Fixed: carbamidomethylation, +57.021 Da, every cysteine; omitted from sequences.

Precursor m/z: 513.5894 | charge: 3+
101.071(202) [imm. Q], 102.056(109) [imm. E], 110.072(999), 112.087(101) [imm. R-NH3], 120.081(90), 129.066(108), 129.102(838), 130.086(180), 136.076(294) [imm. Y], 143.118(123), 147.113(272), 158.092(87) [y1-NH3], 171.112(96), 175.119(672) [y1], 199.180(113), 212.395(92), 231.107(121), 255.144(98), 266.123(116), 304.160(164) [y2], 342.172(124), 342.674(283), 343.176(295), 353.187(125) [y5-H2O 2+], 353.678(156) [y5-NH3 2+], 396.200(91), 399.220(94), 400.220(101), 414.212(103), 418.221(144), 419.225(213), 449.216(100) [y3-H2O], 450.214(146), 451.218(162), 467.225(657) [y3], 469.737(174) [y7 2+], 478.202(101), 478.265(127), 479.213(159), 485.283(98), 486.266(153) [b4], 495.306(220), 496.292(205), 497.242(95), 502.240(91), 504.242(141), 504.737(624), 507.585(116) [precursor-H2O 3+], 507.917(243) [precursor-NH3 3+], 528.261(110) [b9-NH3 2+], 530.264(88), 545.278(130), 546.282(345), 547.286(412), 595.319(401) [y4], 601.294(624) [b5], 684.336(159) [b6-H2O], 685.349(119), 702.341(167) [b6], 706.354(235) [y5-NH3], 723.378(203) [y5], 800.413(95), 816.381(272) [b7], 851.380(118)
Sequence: TRVEDTNQKYER 99%
Modifications: none; Formula: C63H103N21O24; Precursor error: -1.4 ppm; Matched intensity: 40%; Backbone bonds with an ion: 8 of 11; Organism: Mus musculus; Observed mass: 1537.746 Da; Order taken from the database: T1-E4

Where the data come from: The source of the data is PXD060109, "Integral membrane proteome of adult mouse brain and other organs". Derived from Mus musculus. Recorded for this sample: genotype: wild type; material: lung; extract: integral membrane fraction (carbonate-extracted); time: adult. The peptides come from proteins digested with trypsin.